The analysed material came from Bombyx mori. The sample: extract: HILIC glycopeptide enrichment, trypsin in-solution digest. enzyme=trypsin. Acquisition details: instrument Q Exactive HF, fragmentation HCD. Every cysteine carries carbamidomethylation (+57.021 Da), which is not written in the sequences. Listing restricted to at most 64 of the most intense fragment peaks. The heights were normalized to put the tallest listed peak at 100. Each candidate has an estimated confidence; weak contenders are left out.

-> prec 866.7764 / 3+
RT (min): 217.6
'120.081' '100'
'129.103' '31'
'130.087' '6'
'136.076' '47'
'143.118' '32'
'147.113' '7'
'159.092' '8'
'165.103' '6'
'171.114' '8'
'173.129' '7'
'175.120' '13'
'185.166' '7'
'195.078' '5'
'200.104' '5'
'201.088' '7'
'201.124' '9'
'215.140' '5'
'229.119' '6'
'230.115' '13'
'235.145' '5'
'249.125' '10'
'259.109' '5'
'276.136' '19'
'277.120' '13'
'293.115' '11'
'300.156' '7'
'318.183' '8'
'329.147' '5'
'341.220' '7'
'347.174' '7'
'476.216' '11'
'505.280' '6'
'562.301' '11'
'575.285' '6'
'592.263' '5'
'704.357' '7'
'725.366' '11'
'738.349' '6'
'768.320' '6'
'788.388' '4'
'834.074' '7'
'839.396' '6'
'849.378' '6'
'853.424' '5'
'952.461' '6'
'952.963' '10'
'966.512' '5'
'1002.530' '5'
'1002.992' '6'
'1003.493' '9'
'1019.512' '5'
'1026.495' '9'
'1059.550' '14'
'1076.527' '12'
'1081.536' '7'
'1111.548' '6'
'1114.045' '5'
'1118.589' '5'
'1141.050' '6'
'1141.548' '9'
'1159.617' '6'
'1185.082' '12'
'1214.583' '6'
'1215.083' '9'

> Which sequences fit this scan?
1. GIFEFTDTIHNEIDLQYGPNFK: strong, 90%

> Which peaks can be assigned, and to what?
[(120.08, "Imm-F"), (136.08, "Imm-Y"), (143.12, "a2"), (129.10, "y1-H2O"), (277.12, "internal FE"), (1076.53, "y18^2"), (725.37, "y6"), (562.30, "y5"), (249.13, "internal FT"), (952.96, "y16^2+i"), (1215.08, "y20^2+i"), (1003.49, "y17^2+i"), (1141.55, "y19^2+i"), (201.12, "internal ID-CO"), (171.11, "b2"), (318.18, "b3"), (147.11, "y1"), (1081.54, "y9"), (505.28, "y4"), (229.12, "internal ID"), (1141.05, "y19^2"), (1002.99, "y17^2"), (130.09, "y1-NH3"), (1214.58, "y20^2"), (952.46, "y16^2"), (966.51, "y8"), (853.42, "y7"), (259.11, "internal FE-H2O"), (215.14, "internal TI")]

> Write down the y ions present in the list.
y1, y4, y5, y6, y7, y8, y9, y16, y17, y18, y19 and y20.